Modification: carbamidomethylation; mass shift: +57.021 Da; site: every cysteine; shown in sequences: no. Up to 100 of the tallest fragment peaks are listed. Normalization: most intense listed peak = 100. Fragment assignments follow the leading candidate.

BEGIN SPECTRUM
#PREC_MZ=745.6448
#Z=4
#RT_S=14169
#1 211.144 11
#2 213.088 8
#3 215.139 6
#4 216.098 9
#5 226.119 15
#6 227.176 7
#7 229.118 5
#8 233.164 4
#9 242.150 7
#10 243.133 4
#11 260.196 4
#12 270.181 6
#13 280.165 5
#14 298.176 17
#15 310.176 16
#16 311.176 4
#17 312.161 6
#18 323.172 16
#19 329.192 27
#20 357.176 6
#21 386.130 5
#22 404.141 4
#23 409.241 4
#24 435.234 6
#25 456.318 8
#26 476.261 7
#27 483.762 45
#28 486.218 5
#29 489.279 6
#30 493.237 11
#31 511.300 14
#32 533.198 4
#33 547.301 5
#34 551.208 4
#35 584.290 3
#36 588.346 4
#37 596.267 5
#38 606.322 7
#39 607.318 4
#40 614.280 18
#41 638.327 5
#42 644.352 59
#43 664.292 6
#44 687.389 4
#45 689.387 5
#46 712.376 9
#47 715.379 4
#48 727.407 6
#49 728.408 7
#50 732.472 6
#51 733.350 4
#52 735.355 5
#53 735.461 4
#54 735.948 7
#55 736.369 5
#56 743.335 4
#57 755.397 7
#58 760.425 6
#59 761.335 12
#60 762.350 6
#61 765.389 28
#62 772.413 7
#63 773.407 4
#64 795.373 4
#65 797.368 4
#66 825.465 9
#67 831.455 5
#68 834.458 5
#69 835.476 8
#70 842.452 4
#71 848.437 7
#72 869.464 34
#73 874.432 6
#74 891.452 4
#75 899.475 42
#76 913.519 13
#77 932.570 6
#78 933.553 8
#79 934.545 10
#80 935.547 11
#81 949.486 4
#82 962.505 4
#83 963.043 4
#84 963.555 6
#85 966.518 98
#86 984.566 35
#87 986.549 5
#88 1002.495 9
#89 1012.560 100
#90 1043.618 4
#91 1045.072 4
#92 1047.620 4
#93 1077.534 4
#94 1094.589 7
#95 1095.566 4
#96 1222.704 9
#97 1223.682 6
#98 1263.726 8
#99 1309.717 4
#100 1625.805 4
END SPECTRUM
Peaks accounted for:
internal LP: 211.144
internal QP: 226.119
internal LQ: 242.150
a3: 270.181
b3-18: 280.165
b3: 298.176
internal QPP: 323.172
y3: 329.192
y8^2+: 435.234
y4: 476.261
y9^2+: 483.762
b5: 511.300
y5: 547.301
internal PPQPAF: 638.327
y6: 644.352
y7: 772.413
b8: 842.452
y8: 869.464
b9: 899.475
y9-17: 949.486
y9: 966.518
a10: 984.566
b10: 1012.560
y10: 1094.589
b22-18^2+: 1095.566
b12: 1222.704
b13: 1309.717
Rank 1: [+42.0106]-AALGRPFSGLPLSGGSDFLQPPQPAFPGR
Probability: 0.99
Not ruled out: n/a
Precursor mass error: +3.3 ppm; Protein: Coiled-coil domain-containing protein 117 (CCDC117, Q8IWD4); Residues: 2-30; Organism: Homo sapiens; Precursor neutral mass: 2978.550 Da; Residues the ladder does not order: A1-L3, G4-R5, P6-S8, P11-L12, G14-L19, P27-R29

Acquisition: The sample was prepared from Homo sapiens. Experimental condition: material: cell line; strain: OVCAR5. Proteins were cut into peptides with trypsin. The data were collected using HCD fragmentation.